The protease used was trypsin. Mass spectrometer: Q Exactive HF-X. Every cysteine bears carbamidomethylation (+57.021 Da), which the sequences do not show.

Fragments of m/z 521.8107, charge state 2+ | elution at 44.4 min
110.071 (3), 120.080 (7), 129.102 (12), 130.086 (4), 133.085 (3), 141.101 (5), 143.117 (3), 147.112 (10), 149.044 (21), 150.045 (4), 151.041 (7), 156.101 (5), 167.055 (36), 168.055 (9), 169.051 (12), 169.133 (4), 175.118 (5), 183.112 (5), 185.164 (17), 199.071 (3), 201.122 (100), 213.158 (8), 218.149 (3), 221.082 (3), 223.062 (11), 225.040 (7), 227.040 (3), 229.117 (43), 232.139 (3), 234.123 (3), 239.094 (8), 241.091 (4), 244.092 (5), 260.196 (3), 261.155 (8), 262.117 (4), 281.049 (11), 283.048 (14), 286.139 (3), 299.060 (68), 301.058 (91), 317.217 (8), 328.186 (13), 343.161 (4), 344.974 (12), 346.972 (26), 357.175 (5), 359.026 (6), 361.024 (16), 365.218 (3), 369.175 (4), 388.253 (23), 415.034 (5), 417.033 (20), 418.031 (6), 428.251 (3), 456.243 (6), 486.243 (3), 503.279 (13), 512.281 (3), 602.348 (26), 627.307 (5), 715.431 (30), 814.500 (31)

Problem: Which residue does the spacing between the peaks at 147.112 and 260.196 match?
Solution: The match is leucine or isoleucine (L/I): gap 113.084, residue mass 113.084.

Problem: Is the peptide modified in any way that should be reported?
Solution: No, none to report.

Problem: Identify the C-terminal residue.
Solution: K (lysine).

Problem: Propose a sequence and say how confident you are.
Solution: DIVLVDAGLK - very strong

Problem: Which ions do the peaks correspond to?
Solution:
- 147.112: y1
- 260.196: y2
- 317.217: y3
- 388.253: y4
- 503.279: y5
- 602.348: y6
- 715.431: y7
- 814.500: y8
- 229.117: b2
- 328.186: b3
- 129.102: y1-H2O
- 130.086: y1-NH3
- 201.122: a2
- 244.092: int DAG
- 286.139: int VDA
- 343.161: int VDAG
- 357.175: int DAGL

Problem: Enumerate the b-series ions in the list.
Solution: b2 and b3.

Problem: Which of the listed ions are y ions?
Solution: y1, y2, y3, y4, y5, y6, y7 and y8.

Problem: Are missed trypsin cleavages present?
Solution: No missed cleavages.